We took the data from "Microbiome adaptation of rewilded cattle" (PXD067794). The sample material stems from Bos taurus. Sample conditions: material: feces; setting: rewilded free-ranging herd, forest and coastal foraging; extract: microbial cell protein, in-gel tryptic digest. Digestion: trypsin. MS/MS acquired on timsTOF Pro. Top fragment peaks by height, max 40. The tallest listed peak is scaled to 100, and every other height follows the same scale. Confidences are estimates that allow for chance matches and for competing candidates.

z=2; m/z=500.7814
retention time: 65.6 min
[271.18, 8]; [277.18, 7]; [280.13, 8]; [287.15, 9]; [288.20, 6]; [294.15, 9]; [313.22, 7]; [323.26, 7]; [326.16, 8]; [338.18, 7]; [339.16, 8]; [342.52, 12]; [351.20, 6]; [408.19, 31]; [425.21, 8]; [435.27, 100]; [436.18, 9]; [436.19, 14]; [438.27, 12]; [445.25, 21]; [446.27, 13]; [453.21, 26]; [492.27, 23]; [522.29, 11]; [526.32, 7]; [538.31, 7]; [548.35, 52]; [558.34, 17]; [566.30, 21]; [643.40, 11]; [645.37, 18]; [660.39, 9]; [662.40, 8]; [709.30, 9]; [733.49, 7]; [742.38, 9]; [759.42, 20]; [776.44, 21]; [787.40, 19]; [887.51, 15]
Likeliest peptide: (-17.03)-QINNIFLR
P(correct): 0.99
Molecular formula: C46H73N13O12
Mass error: -1.9 ppm
Explained intensity: 53%
Bond coverage: 5 of 7
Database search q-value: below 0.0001
Measured neutral mass: 999.548 Da
Order not shown by the fragments: Q1-I2, L7-R8
Fragment assignments: 271.18 y2-NH3, 288.20 y2, 339.16 b3, 425.21 a4, 435.27 y3, 436.18 b4-NH3, 453.21 b4, 492.27 precursor-NH3++, 548.35 y4, 566.30 b5, 645.37 y5-NH3, 662.40 y5, 759.42 y6-NH3, 776.44 y6